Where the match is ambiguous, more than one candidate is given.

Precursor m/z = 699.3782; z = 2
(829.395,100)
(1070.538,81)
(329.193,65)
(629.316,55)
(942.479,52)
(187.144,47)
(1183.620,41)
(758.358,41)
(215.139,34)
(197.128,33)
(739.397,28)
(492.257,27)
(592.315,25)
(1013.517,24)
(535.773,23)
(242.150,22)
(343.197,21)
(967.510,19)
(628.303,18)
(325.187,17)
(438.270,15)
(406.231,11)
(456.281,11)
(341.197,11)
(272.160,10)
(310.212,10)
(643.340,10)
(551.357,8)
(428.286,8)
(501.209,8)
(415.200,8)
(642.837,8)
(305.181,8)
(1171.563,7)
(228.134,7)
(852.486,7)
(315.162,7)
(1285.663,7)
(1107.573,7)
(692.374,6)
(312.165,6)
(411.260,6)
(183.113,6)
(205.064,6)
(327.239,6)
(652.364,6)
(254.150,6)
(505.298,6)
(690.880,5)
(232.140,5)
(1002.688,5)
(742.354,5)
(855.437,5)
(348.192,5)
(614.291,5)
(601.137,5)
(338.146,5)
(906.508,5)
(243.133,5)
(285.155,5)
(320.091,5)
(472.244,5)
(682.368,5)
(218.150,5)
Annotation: {"y2+ +GR": 232.140, "y3+ +P": 329.193, "y4+ +Y": 492.257, "y5+ +H": 629.316, "y6+ +E": 758.358, "y7+ +A": 829.395, "y7++": 415.200, "y8+ +I": 942.479, "y9+ +A": 1013.517, "y10+ +G": 1070.538, "y10++": 535.773, "y11+ +L": 1183.620, "y11++": 592.315, "y12++ +T": 642.837, "b2+ +LT": 215.139, "b5+ +LGA": 456.281, "b9+": 906.508, "y3-NH3+": 312.165, "b2-H2O+": 197.128, "b3-H2O+": 310.212, "b5-H2O+": 438.270, "b6-H2O+": 551.357, "a2+": 187.144, "a5+": 428.286, "int. LGA": 242.150, "int. TLG-H2O": 254.150, "int. TLG": 272.160, "int. AEH": 338.146, "int. TLGA": 343.197, "int. AEHY": 501.209, "y12++ iso1": 643.340}
Peptide matches:
1) LTLGAIAEHYPGR - very high, 99%
Mods: none; Chemical formula: C63H100N18O18; Precursor mass error: -3.2 ppm; Explained intensity: 76%; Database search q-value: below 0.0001; Stretches of unproven order: G12-R13

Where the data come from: The analysed material came from Chlorobaculum tepidum TLS. Conditions of this sample: material: whole cell lysate; time: 40 hours post incubation. The proteins were cleaved with trypsin. These are HCD spectra.